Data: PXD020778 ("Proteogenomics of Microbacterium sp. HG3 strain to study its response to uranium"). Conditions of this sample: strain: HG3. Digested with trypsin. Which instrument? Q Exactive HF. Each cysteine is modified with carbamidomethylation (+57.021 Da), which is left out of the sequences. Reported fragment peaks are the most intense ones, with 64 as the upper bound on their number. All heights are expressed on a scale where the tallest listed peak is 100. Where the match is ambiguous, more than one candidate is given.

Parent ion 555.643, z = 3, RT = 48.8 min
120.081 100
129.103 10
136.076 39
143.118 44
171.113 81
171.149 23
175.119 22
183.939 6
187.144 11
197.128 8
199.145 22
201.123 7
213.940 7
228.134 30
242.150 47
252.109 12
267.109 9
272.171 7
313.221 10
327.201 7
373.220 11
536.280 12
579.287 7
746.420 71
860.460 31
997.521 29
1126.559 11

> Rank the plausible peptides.
LGAVVVEHNPLYTPR (confidence 99%)

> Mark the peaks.
y1 (175.119) | y2 (272.171) | y3 (373.220) | y4 (536.280) | y6 (746.420) | y7 (860.460) | y8 (997.521) | y9 (1126.559) | b2 (171.113) | b3 (242.150) | a2 (143.118) | int. VV-CO (171.149) | int. VV (199.145) | int. GAV (228.134) | int. HN (252.109) | int. EH (267.109) | int. GAVV (327.201) | immonium Y (136.076)

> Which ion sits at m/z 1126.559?
For m/z 1126.559, the assignment is y9: the last 9 residues (EHNPLYTPR), charge 1+.

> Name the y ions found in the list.
y1, y2, y3, y4, y6, y7, y8 and y9.

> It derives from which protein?
Long-chain fatty acid--CoA ligase (DC432_06185, A0A2T7WPJ9, Microbacterium testaceum), residues 100 to 114 (shared; other genes: 5).